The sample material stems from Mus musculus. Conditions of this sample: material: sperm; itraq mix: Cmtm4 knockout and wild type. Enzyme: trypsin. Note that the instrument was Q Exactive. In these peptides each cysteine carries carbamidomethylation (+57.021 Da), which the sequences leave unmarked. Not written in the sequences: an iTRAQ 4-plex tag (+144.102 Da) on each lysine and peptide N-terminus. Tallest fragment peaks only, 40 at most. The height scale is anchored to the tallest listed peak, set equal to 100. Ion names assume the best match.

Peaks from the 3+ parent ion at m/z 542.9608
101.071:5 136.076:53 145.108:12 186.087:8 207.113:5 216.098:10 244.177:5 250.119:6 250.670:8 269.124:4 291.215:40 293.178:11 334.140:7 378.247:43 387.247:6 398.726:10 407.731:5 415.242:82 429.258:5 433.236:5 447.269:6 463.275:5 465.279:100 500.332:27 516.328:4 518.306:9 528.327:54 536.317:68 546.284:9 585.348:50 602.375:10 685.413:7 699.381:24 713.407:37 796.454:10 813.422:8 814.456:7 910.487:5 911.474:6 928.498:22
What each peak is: 465.279 (y3+); 415.242 (b3+); 536.317 (y4+); 528.327 (b4+); 136.076 (Imm-Y); 585.348 (b5+); 378.247 (y2+); 291.215 (y1+); 713.407 (b6+); 500.332 (a4+); 699.381 (y5+); 928.498 (b8+); 145.108 (intact tag); 216.098 (internal-TN); 518.306 (y4-H2O+); 813.422 (y6+); 186.087 (internal-GQ); 685.413 (a6+); 814.456 (b7+); 447.269 (y3-H2O+); 387.247 (a3+); 911.474 (b8-NH3+); 101.071 (Imm-Q); 244.177 (b1+); 910.487 (b8-H2O+)
Candidate: VGNIGQTNYASSK (0.99)
PTMs: only the fixed ones | Elemental formula: C64[13C]6H115N19[15N]2O23 | Monoisotopic mass: 1625.8617 Da | Precursor error: -0.7 ppm | Matched intensity: 87% | Bond coverage: 11 of 12 | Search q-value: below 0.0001 | Protein: (3R)-3-hydroxyacyl-CoA dehydrogenase (Hsd17b8, P50171) | Protein positions: 159-171 | Measured neutral mass: 1625.861 Da | Residues whose order the peaks leave open: G2-N3